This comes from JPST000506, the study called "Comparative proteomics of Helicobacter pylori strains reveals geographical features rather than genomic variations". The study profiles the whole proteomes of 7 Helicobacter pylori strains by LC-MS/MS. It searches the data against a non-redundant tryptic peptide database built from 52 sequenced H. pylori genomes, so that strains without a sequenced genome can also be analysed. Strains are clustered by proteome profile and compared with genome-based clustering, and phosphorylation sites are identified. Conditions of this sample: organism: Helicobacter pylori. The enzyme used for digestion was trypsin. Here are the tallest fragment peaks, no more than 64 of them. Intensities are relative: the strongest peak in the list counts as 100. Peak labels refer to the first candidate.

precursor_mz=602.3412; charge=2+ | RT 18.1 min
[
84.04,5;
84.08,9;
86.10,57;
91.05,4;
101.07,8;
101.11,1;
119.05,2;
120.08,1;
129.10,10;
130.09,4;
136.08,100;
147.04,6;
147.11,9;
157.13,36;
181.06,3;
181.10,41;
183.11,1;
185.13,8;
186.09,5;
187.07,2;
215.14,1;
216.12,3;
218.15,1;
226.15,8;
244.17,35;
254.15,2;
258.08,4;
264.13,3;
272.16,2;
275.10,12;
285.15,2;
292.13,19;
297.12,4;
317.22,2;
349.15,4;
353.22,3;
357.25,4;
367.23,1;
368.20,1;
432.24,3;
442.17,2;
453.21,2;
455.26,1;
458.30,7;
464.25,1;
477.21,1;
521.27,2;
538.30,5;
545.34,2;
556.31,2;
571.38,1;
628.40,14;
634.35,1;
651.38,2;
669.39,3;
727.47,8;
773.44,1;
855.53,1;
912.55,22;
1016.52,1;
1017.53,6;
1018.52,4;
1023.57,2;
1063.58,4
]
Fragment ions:
m/z 147.11: y1 +K
m/z 244.17: y2 +P
m/z 357.25: y3 +L
m/z 458.30: y4 +T
m/z 571.38: y5 +I
m/z 628.40: y6 +G
m/z 727.47: y7 +V
m/z 855.53: y8 +Q
m/z 912.55: y9 +G
m/z 292.13: b2 +YQ
m/z 349.15: b3 +G
m/z 477.21: b4 +Q
m/z 129.10: y1-H2O
m/z 130.09: y1-NH3
m/z 226.15: y2-H2O
m/z 275.10: b2-NH3
m/z 264.13: a2
m/z 186.09: int. QG
m/z 215.14: int. IT
m/z 254.15: int. GIT-H2O
m/z 272.16: int. GIT
m/z 285.15: int. GQV
m/z 84.04: Imm-Q-NH3
m/z 84.08: Imm-K-NH3
m/z 86.10: Imm-L/I
m/z 101.07: Imm-Q
m/z 101.11: Imm-K
m/z 136.08: Imm-Y
Best hit: YQGQVGITLPK
Confidence in the match: 99%
Chemical formula: C55H90N14O16 | Calculated monoisotopic mass: 1202.6659 Da | Mass error: +1.6 ppm | Intensity explained: 68% | Bond coverage: 9 of 10 | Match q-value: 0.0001 | Protein: dCTP deaminase (dcd, O25136) | Residues: 175-185 | Observed mass: 1202.668 Da | Stretches of unproven order: Y1-Q2